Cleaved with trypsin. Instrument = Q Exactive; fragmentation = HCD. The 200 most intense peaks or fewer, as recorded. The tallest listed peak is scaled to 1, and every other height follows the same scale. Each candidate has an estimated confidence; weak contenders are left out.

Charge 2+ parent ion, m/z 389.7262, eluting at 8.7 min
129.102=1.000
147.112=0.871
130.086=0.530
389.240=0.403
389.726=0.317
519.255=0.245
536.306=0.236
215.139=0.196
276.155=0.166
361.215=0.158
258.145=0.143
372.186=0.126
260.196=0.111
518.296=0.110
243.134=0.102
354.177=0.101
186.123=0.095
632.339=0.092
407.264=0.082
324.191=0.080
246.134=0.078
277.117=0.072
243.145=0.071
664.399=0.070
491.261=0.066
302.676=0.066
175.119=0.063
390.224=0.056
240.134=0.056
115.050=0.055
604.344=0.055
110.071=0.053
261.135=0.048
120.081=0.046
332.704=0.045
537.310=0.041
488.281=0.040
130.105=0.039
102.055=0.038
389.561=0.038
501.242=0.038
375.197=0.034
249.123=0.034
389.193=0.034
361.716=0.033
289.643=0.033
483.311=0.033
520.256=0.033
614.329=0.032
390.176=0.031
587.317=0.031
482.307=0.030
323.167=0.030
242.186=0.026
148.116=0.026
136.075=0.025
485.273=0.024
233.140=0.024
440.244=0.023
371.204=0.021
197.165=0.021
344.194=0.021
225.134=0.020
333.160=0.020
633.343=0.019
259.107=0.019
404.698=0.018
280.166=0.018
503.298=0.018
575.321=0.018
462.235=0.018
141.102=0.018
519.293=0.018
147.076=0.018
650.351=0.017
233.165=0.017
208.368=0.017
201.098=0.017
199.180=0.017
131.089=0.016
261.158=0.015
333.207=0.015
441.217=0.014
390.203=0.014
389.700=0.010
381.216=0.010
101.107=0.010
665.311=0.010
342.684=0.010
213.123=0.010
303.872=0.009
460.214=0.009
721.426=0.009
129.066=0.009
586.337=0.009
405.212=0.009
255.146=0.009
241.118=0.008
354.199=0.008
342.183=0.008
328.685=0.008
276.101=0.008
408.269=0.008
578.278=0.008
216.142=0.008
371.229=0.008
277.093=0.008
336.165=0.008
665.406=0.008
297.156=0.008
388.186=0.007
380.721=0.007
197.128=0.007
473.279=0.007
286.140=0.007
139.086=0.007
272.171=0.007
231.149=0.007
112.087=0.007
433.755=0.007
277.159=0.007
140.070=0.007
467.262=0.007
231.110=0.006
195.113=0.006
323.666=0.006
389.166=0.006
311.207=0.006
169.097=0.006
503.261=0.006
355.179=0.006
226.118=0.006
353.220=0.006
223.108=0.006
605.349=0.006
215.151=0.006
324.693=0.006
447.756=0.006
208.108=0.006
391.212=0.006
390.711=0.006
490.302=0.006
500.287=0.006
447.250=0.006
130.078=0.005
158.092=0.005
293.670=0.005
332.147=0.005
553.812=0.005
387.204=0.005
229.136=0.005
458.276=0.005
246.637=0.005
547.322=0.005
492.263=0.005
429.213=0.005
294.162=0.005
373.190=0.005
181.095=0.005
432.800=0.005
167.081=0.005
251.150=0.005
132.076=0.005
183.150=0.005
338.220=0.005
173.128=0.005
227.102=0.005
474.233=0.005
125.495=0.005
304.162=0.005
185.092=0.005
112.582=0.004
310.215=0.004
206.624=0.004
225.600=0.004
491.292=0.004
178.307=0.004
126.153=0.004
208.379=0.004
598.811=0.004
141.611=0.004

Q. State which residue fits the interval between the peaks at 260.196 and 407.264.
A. That is a gap of 147.068, so it matches phenylalanine (F) (residue mass 147.068).

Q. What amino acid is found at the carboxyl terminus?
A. Lysine [K].

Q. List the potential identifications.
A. GGKEFLK
Probability: 99%

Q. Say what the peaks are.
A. 101.107 -> Imm-K; 102.055 -> Imm-E; 115.050 -> b2; 120.081 -> Imm-F; 129.102 -> y1-H2O; 130.086 -> y1-NH3; 130.105 -> y1-H2O+i; 131.089 -> y1-NH3+i; 147.112 -> y1; 148.116 -> y1+i; 186.123 -> internal-GK; 215.151 -> a3; 225.134 -> b3-H2O; 226.118 -> b3-NH3; 233.165 -> internal-FL-CO; 240.134 -> internal-KE-H2O; 242.186 -> y2-H2O; 243.145 -> b3; 249.123 -> internal-EF-CO; 258.145 -> internal-KE; 259.107 -> internal-EF-H2O; 260.196 -> y2; 261.158 -> internal-FL; 277.117 -> internal-EF; 324.191 -> y5-NH3^2; 324.693 -> y5-NH3^2+i; 332.704 -> y5^2; 333.207 -> y5^2+i; 344.194 -> a4; 354.177 -> b4-H2O; 355.179 -> b4-H2O+i; 361.215 -> y6^2; 361.716 -> y6^2+i; 372.186 -> b4; 373.190 -> b4+i; 380.721 -> p-H2O^2; 381.216 -> p-NH3^2; 387.204 -> internal-KEF-H2O; 389.726 -> p^2; 390.203 -> internal-EFL; 390.224 -> p^2+i; 405.212 -> internal-KEF; 407.264 -> y3; 408.269 -> y3+i; 462.235 -> internal-GKEF; 491.261 -> a5; 492.263 -> a5+i; 501.242 -> b5-H2O; 518.296 -> y4-H2O; 519.255 -> b5; 520.256 -> b5+i; 536.306 -> y4; 537.310 -> y4+i; 604.344 -> a6; 605.349 -> a6+i; 614.329 -> b6-H2O; 632.339 -> b6; 633.343 -> b6+i; 664.399 -> y5; 665.406 -> y5+i; 721.426 -> y6

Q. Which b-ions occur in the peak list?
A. b2, b3, b4, b5 and b6.